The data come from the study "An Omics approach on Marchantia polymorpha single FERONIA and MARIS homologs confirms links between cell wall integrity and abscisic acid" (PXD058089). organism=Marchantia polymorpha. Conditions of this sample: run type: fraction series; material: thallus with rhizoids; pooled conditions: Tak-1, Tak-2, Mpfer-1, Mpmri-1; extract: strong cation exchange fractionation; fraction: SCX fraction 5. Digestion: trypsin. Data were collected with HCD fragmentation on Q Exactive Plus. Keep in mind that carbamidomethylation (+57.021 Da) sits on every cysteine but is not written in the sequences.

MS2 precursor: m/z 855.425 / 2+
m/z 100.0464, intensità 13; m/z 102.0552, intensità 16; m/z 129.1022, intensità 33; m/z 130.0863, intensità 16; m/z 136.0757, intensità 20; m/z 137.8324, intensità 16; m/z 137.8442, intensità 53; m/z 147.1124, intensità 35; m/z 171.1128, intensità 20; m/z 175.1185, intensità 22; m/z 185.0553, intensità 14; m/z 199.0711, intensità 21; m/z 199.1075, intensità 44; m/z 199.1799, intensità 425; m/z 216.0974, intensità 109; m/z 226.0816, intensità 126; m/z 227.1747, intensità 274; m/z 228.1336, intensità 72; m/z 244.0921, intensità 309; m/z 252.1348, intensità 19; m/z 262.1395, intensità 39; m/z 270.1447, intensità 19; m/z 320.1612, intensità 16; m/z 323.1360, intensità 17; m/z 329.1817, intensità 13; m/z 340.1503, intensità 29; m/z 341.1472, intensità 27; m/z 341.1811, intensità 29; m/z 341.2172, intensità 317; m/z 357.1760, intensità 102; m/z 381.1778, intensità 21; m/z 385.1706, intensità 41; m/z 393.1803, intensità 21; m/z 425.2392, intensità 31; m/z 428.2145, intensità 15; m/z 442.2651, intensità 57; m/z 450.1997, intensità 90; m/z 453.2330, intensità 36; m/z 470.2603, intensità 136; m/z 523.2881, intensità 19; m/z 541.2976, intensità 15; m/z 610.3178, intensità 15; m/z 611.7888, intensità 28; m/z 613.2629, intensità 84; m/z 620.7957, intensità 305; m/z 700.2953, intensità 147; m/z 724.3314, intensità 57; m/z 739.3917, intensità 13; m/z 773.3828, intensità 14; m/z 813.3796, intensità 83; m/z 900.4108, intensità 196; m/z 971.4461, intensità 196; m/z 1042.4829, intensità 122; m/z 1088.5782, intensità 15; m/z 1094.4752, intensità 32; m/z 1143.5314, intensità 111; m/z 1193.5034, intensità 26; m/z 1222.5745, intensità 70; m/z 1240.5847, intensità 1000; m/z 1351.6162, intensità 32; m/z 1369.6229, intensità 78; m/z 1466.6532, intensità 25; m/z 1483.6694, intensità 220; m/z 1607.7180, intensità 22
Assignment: IINEPTAASLSYGMDK
Assignment confidence: confident, 99%
Close rivals: -
Monoisotopic mass: 1708.8342 Da; Share of listed intensity explained: 91%; Bond coverage: 14 of 15; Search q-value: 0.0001; Taxon: Marchantia polymorpha; Neutral mass: 1708.835 Da; Residues the ladder does not order: none
Peak annotations:
| m/z | ion |
|---|---|
| 102.0552 | imm E |
| 129.1022 | y(1)-H2O |
| 130.0863 | y(1)-NH3 |
| 136.0757 | imm Y |
| 147.1124 | y(1) |
| 171.1128 | int(PT-CO) |
| 199.1075 | int(PT) |
| 199.1799 | a(2) |
| 216.0974 | int(NE-CO) |
| 226.0816 | int(NE-H2O) |
| 227.1747 | b(2) |
| 228.1336 | int(IN) |
| 244.0921 | int(NE) |
| 252.1348 | int(PTA-H2O) |
| 262.1395 | y(2) |
| 270.1447 | int(PTA) |
| 323.1360 | int(NEP-H2O) |
| 341.1472 | int(NEP) |
| 341.1811 | int(PTAA) |
| 341.2172 | b(3) |
| 357.1760 | int(INE) |
| 393.1803 | y(3) |
| 428.2145 | int(PTAAS) |
| 442.2651 | a(4) |
| 450.1997 | y(4) |
| 453.2330 | b(4)-NH3 |
| 470.2603 | b(4) |
| 541.2976 | int(PTAASL) |
| 611.7888 | y(12)-H2O²⁺ |
| 613.2629 | y(5) |
| 620.7957 | y(12)²⁺ |
| 700.2953 | y(6) |
| 739.3917 | b(7) |
| 813.3796 | y(7) |
| 900.4108 | y(8) |
| 971.4461 | y(9) |
| 1042.4829 | y(10) |
| 1143.5314 | y(11) |
| 1222.5745 | y(12)-H2O |
| 1240.5847 | y(12) |
| 1351.6162 | y(13)-H2O |
| 1369.6229 | y(13) |
| 1466.6532 | y(14)-NH3 |
| 1483.6694 | y(14) |